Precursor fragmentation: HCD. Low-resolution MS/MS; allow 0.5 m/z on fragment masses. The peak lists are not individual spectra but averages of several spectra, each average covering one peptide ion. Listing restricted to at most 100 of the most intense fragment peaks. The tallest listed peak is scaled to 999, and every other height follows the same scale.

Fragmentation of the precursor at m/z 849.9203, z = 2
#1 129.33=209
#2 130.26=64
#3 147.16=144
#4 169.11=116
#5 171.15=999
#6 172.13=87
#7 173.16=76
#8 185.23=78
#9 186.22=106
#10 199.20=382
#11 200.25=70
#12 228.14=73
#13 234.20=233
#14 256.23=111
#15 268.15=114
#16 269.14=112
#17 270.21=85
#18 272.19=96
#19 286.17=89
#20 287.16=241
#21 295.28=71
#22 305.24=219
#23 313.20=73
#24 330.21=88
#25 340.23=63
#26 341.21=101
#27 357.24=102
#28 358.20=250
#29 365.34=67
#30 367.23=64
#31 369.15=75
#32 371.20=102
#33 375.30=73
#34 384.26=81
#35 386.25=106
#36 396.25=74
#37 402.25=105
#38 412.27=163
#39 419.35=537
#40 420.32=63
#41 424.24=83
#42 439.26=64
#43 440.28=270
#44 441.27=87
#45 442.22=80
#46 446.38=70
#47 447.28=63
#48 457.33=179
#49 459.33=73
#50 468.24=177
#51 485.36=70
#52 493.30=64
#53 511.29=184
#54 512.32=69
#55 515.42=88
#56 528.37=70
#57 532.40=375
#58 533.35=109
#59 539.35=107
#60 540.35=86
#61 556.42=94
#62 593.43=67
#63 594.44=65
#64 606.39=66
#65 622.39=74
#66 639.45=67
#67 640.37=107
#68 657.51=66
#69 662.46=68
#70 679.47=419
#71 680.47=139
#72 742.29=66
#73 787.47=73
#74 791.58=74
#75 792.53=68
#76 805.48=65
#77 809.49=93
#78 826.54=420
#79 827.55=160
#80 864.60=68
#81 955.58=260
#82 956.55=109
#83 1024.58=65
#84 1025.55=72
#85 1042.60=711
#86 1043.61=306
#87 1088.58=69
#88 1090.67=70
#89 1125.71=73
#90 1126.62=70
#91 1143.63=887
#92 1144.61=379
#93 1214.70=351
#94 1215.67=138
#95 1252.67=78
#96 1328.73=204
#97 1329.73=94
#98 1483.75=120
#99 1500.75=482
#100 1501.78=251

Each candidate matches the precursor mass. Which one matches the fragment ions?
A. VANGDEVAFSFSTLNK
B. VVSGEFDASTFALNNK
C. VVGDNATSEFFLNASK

C fits best.

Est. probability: 99%
Peak labels: y1 at 147.16; a2 at 171.15; b2 at 199.20; y2 at 234.20; b3 at 256.23; y3-H2O at 287.16; y3 at 305.24; b4 at 371.20; y4-NH3 at 402.25; y4 at 419.35; y4 13C at 420.32; a5 at 457.33; b5-NH3 at 468.24; b5 at 485.36; y5-NH3 at 515.42; a6 at 528.37; y5 at 532.40; y5 13C at 533.35; b6-NH3 at 539.35; b6 at 556.42; b7-H2O at 639.45; b7-NH3 at 640.37; b7 at 657.51; y6-NH3 at 662.46; y6 at 679.47; y6 13C at 680.47; y7-NH3 at 809.49; y7 at 826.54; y7 13C at 827.55; y8 at 955.58; y8 13C at 956.55; y9-H2O at 1024.58; y9-NH3 at 1025.55; y9 at 1042.60; y9 13C at 1043.61; y10-H2O at 1125.71; y10 at 1143.63; y10 13C at 1144.61; y11 at 1214.70; y11 13C at 1215.67; a12 at 1252.67; y12 at 1328.73; y12 13C at 1329.73; y14-NH3 at 1483.75; y14 at 1500.75; y14 13C at 1501.78